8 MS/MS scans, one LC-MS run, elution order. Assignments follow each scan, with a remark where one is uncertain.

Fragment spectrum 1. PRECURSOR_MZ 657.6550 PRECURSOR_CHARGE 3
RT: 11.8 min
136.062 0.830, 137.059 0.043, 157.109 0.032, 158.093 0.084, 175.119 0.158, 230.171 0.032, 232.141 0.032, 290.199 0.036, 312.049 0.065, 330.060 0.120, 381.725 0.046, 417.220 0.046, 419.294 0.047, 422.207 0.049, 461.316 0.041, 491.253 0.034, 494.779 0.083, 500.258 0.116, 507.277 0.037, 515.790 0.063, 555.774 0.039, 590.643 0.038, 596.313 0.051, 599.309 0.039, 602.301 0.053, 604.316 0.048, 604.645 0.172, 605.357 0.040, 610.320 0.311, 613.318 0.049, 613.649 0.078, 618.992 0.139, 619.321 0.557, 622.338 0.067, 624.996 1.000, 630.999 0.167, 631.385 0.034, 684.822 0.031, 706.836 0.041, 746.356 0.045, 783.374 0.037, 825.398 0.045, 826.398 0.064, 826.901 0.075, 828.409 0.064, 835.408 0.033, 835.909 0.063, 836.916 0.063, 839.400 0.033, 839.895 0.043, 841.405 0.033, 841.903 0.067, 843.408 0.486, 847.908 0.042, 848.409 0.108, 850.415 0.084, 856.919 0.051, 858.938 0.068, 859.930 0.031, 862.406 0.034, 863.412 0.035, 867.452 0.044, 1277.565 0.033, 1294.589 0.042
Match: [TMTpro]-RHSTSPS[Phospho]PSRSSSGR isolated at M+1 (confidence 35%) / [TMTpro]-RHSTS[Phospho]PSPSRSSSGR isolated at M+1 (confidence 10%) / [TMTpro]-RHS[Phospho]TSPSPSRSSSGR isolated at M+1 (confidence 10%) / [TMTpro]-RHSTSPSPS[Phospho]RSSSGR isolated at M+1 (confidence 5%)
Peaks accounted for (top candidate):
  157.11 y1-H2O
  158.09 y1-NH3
  175.12 y1
  232.14 y2
  461.32 b1
  500.26 y10-H3PO4²⁺
  826.40 b12²⁺
  826.90 b12²⁺ M+1

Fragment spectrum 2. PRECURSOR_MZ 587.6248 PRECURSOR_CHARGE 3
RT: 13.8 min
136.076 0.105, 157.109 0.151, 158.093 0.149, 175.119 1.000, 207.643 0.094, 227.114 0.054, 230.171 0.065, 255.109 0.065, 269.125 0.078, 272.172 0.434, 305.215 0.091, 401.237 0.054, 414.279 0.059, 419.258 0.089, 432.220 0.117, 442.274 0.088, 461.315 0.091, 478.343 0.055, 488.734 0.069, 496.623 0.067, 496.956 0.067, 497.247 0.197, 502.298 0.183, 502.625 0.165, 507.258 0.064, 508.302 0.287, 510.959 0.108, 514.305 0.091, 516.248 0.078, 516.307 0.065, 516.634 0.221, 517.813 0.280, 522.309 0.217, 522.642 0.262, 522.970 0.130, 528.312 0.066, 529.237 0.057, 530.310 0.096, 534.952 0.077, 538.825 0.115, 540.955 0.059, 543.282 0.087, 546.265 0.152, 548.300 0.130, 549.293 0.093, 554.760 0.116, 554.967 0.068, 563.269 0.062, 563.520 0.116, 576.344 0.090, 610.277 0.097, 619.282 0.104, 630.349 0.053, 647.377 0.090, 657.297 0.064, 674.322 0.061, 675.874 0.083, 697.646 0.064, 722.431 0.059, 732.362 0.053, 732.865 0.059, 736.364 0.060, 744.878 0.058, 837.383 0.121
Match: [TMTpro]-NESRS[Phospho]EIRNDR isolated at M+1 (confidence 15%) / [TMTpro]-NES[Phospho]RSEIRNDR isolated at M+1 (confidence 15%)
Peaks accounted for (top candidate):
  157.11 y1-H2O
  158.09 y1-NH3
  175.12 y1
  305.22 intact tag
  419.26 b1
  548.30 b2
  563.27 y8²⁺

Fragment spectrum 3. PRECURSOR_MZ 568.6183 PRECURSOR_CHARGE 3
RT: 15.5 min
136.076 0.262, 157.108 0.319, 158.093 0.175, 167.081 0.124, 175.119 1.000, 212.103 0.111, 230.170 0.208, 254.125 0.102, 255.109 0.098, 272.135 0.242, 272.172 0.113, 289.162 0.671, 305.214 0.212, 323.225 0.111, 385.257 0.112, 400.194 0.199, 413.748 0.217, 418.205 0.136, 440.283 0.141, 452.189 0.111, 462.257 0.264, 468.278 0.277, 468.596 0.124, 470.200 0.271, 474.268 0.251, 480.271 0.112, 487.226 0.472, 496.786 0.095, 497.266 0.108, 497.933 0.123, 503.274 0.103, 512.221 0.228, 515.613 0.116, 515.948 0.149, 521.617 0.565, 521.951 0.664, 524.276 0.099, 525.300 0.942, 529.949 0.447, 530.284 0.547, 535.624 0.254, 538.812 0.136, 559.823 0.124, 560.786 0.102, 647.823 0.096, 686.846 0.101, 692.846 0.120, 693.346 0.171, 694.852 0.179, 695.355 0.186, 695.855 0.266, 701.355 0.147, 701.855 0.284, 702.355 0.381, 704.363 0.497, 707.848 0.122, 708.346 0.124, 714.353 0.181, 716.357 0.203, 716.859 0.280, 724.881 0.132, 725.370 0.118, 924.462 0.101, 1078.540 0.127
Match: [TMTpro]-YGPPSRRS[Phospho]ENR isolated at M+1 (confidence 85%) / [TMTpro]-YGPPS[Phospho]RRSENR isolated at M+1 (confidence 15%)
Peaks accounted for (top candidate):
  136.08 Y immonium
  157.11 y1-H2O
  158.09 y1-NH3
  175.12 y1
  272.14 y2-NH3
  289.16 y2
  305.21 intact tag
  400.19 y3-H2O
  418.21 y3
  440.28 a1
  468.28 b1
  487.23 y4-H3PO4
  525.30 b2
  535.62 p-H3PO4³⁺
  559.82 b7²⁺
  707.85 b9²⁺
  708.35 b9²⁺ M+1

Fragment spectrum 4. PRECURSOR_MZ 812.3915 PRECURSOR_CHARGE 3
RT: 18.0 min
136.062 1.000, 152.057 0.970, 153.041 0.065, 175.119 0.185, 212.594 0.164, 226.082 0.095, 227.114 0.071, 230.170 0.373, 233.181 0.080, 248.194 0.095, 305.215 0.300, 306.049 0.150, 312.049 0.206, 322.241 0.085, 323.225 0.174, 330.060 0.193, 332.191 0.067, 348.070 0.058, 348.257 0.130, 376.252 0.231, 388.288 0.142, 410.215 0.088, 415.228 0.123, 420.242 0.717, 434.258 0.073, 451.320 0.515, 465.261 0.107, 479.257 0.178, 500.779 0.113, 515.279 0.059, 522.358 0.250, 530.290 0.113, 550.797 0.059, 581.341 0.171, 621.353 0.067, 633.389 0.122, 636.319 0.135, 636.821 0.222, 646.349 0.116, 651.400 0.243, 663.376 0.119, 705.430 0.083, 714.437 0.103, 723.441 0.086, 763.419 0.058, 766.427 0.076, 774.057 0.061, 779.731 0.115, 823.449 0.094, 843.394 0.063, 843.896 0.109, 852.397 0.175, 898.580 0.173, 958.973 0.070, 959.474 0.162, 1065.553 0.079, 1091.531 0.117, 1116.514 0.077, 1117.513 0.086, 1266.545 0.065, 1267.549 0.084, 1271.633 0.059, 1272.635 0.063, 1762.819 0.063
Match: [TMTpro]-DSRPS[Phospho]QAAGDNQGDEAK[TMTpro] isolated at M+1 (confidence 99%)
Peaks accounted for:
  305.22 intact tag
  332.19 b3²⁺
  415.23 b5-H3PO4²⁺
  420.24 b1
  451.32 y1
  479.26 b6-H3PO4²⁺
  522.36 y2
  633.39 y3-H2O
  636.32 b10-H3PO4²⁺
  636.82 b10-H3PO4²⁺ M+1
  646.35 b3-NH3
  651.40 y3
  663.38 b3
  766.43 y4
  823.45 y5
  843.39 b14-H3PO4²⁺
  843.90 b14-H3PO4²⁺ M+1
  958.97 y16-H3PO4²⁺
  959.47 y16-H3PO4²⁺ M+1
  1065.55 y7
  1271.63 b10-H3PO4
  1272.64 b10-H3PO4 M+1

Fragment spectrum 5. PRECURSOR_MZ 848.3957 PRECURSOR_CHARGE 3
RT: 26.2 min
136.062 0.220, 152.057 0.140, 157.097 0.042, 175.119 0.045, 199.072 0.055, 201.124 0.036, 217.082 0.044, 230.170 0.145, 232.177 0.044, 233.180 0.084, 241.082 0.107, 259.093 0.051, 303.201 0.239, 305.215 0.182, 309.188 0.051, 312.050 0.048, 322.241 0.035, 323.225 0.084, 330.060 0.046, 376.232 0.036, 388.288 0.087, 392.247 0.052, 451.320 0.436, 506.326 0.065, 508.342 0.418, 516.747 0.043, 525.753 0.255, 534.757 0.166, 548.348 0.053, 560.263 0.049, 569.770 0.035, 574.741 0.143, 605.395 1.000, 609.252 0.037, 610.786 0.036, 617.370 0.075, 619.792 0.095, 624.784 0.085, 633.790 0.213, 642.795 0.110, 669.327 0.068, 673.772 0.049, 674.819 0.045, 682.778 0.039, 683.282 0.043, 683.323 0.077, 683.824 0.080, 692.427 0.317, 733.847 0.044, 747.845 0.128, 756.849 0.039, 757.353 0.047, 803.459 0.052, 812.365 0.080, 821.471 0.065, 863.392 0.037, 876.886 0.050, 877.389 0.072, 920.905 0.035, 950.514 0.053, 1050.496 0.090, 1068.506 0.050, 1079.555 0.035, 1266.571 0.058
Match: [TMTpro]-GRDSQDSS[Phospho]EAHRQEASELR isolated at M+1 (confidence 30%) / [TMTpro]-GRDSQDSSEAHRQEAS[Phospho]ELR isolated at M+1 (confidence 5%)
Peaks accounted for (top candidate):
  175.12 y1
  516.75 b7-H2O²⁺
  525.75 b7²⁺
  560.26 b8-H3PO4²⁺
  609.25 b8²⁺
  624.78 b9-H3PO4²⁺
  673.77 b9²⁺
  1050.50 b7

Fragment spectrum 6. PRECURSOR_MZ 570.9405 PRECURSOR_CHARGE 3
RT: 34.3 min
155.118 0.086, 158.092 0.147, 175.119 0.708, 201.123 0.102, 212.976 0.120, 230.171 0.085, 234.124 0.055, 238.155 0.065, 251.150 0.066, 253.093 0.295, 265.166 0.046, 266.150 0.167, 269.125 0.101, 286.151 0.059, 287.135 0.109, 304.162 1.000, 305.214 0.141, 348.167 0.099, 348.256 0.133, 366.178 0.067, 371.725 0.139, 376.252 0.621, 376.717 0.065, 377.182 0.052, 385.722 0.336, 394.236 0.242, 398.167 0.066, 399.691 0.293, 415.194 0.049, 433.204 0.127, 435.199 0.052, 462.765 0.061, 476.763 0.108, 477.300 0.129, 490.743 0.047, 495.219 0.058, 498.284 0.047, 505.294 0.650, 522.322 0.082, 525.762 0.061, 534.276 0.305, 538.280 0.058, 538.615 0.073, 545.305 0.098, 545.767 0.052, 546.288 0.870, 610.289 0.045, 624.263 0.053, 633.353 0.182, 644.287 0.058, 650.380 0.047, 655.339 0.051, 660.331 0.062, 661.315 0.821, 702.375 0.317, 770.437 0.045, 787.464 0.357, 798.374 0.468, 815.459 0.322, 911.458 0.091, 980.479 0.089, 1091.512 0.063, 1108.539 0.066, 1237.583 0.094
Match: [TMTpro]-AEQS[Phospho]LHDLQER isolated at M+1 (confidence 90%)
Peaks accounted for:
  158.09 y1-NH3
  175.12 y1
  251.15 int(LH)
  253.09 int(HD)
  286.15 y2-H2O
  287.14 y2-NH3
  304.16 y2
  305.21 intact tag
  348.26 a1
  366.18 int(LHD)
  376.25 b1
  415.19 y3-NH3
  476.76 b6-H3PO4²⁺
  477.30 a2
  505.29 b2
  534.28 b7-H3PO4²⁺
  545.31 y4
  633.35 b3
  660.33 y5
  702.38 b4-H3PO4
  815.46 b5-H3PO4

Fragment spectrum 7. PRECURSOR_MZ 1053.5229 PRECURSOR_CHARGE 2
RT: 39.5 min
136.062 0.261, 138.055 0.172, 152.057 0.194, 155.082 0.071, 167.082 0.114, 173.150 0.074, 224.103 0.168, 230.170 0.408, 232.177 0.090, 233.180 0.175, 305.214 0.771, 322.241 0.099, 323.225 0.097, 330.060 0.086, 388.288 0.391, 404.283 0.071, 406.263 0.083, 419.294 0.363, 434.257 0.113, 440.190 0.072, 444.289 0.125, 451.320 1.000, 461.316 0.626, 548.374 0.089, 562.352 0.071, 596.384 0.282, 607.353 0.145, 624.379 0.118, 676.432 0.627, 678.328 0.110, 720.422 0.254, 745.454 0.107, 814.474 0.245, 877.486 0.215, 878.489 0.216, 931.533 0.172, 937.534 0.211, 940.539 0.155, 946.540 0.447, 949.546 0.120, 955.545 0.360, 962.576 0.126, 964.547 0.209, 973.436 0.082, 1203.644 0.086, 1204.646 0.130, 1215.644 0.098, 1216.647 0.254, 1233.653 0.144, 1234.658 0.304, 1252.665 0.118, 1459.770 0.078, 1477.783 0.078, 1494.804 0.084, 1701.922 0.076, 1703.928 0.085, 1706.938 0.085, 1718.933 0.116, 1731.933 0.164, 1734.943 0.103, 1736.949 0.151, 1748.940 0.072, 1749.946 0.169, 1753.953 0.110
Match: [TMTpro]-RYPSS[Phospho]ISSS[Phospho]PQK[TMTpro] isolated at M+1 (confidence 20%) / [TMTpro]-RYPS[Phospho]SISSS[Phospho]PQK[TMTpro] isolated at M+1 (confidence 10%) / [TMTpro]-RYPSSISS[Phospho]S[Phospho]PQK[TMTpro] isolated at M+1 (confidence 10%) / [TMTpro]-RYPSSIS[Phospho]SS[Phospho]PQK[TMTpro] isolated at M+1 (confidence 10%)
Peaks accounted for (top candidate):
  305.21 intact tag
  451.32 y1
  461.32 b1
  562.35 y2-NH3
  596.38 a2
  607.35 b2-NH3
  624.38 b2
  676.43 y3
  745.45 y4-H3PO4
  877.49 b5-H3PO4
  878.49 b5-H3PO4 M+1

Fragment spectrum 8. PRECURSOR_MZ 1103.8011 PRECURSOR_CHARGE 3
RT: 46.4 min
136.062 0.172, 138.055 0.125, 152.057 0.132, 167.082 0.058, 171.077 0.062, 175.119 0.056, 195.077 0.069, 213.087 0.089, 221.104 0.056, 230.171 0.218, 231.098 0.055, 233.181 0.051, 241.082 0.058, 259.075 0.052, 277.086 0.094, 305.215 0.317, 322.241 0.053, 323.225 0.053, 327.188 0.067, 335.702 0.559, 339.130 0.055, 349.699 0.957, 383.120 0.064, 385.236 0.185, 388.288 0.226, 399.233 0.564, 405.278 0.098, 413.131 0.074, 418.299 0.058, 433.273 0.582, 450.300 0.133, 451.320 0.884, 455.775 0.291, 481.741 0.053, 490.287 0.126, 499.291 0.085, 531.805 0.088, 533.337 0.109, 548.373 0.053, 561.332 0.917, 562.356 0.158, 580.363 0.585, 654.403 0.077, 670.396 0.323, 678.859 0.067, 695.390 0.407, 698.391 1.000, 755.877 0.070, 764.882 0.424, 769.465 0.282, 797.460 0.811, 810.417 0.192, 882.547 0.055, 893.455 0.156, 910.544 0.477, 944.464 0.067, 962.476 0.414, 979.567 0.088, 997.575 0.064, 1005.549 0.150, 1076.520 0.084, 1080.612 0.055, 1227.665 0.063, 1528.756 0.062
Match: [TMTpro]-QQHVISTEEGDMM[Oxidation]ETNS[Phospho]T[Phospho]DDEK[TMTpro] isolated at M+1 (confidence 60%) / [TMTpro]-QQHVISTEEGDMM[Oxidation]ET[Phospho]NST[Phospho]DDEK[TMTpro] isolated at M+1 (confidence 25%) / [TMTpro]-QQHVISTEEGDM[Oxidation]MET[Phospho]NS[Phospho]TDDEK[TMTpro] isolated at M+1 (confidence 5%) / [TMTpro]-QQHVISTEEGDMM[Oxidation]ET[Phospho]NS[Phospho]TDDEK[TMTpro] isolated at M+1 (confidence 5%)
Peaks accounted for (top candidate):
  213.09 int(TE-H2O)
  231.10 int(TE)
  259.08 int(M[Oxidation]E-H2O)
  277.09 int(M[Oxidation]E)
  305.22 intact tag
  349.70 b3²⁺
  399.23 b4²⁺
  405.28 a1
  433.27 b1
  451.32 y1
  455.78 b5²⁺
  490.29 b6-H2O²⁺
  499.29 b6²⁺
  533.34 a2
  561.33 b2
  562.36 y2-H2O
  580.36 y2
  670.40 a3
  678.86 b9²⁺
  695.39 y3
  698.39 b3
  755.88 b11-H2O²⁺
  764.88 b11²⁺
  769.47 a4
  797.46 b4
  810.42 y4
  882.55 a5
  893.46 y5-H3PO4
  910.54 b5
  979.57 b6-H2O
  997.58 b6
  1080.61 b7-H2O
  1227.67 b8
  1528.76 b11

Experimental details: Sample from Mus musculus. Experimental condition: run type: fraction series; material: leukemia cells from xenograft; health: CRLF2-rearranged Ph-like B-cell acute lymphoblastic leukemia; treatment: ruxolitinib in vivo; extract: TiO2 phosphopeptide enrichment; mixed channels: ruxolitinib 0, 3, 7, 28, 56 days in two xenograft models; fraction: 9. Proteins were cut into peptides with trypsin. Fragmentation was carried out by HCD, with Q Exactive HF as the instrument.